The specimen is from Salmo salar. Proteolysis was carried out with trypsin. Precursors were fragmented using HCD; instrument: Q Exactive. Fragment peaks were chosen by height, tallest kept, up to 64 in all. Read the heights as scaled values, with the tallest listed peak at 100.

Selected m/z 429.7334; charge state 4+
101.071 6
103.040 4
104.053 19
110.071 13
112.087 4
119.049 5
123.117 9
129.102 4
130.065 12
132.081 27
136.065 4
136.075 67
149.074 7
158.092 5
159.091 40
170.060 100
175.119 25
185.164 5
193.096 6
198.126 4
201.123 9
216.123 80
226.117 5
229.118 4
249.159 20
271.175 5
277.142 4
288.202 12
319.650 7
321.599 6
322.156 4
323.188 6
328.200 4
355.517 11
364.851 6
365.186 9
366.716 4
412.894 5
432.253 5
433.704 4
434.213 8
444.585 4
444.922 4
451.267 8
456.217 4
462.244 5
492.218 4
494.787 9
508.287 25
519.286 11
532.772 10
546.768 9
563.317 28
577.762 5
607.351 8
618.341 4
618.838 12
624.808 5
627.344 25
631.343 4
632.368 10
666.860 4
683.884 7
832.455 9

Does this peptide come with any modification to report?
None.

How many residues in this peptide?
Length: 13 residues.

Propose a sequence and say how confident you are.
WYLQHRPQVGYIR, probability 0.99

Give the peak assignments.
175.119 (y(1)); 288.202 (y(2)); 451.267 (y(3)); 508.287 (y(4)); 607.351 (y(5)); 832.455 (y(7)); 494.787 (y(8) 2+); 563.317 (y(9) 2+); 627.344 (y(10) 2+); 683.884 (y(11) 2+); 158.092 (y(1)-NH3); 271.175 (y(2)-NH3); 618.838 (y(10)-NH3 2+); 434.213 (b(6)-NH3 2+); 546.768 (b(8)-NH3 2+); 624.808 (b(10)-NH3 2+); 322.156 (a(2)); 226.117 (internal PQ); 101.071 (Imm-Q); 110.071 (Imm-H); 112.087 (Imm-R-NH3); 136.075 (Imm-Y); 159.091 (Imm-W)

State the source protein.
Thrombospondin-4a (thbs4a, A0A1S3PF42), residues 872 to 884 (shared; other genes: 2).